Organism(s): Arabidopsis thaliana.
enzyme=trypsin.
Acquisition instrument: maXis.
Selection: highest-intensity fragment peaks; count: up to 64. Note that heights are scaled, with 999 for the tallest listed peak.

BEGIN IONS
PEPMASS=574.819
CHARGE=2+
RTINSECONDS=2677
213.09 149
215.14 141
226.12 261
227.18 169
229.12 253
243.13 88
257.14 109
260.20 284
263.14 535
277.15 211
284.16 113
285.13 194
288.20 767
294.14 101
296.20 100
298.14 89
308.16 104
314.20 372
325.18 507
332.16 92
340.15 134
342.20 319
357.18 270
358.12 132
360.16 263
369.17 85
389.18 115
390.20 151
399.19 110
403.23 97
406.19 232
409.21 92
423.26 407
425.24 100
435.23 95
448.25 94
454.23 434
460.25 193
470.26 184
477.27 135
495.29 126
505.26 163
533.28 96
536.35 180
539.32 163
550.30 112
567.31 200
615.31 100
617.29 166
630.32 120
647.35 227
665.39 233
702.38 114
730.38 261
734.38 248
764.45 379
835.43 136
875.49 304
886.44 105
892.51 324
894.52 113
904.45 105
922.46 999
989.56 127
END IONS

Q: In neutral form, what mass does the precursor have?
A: Mass (neutral) 1147.623 Da, computed as (m/z − 1.00728) × 2.

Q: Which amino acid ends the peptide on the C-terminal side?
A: R = arginine.

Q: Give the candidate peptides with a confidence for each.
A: ILSTSPFDIR
ID confidence: very strong

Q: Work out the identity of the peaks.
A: {"227.18": "b_2+", "288.20": "y_2+", "296.20": "b_3-H2O+", "314.20": "b_3+", "332.16": "internal SPF", "360.16": "internal PFD", "403.23": "y_3+", "409.21": "y_7-H2O++", "533.28": "y_4-NH3+", "550.30": "y_4+", "630.32": "y_5-NH3+", "647.35": "y_5+", "734.38": "y_6+", "835.43": "y_7+", "904.45": "y_8-H2O+", "922.46": "y_8+"}

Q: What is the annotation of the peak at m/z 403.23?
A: Peak at m/z 403.23, assigned y_3+: the last 3 residues (DIR), charge 1+.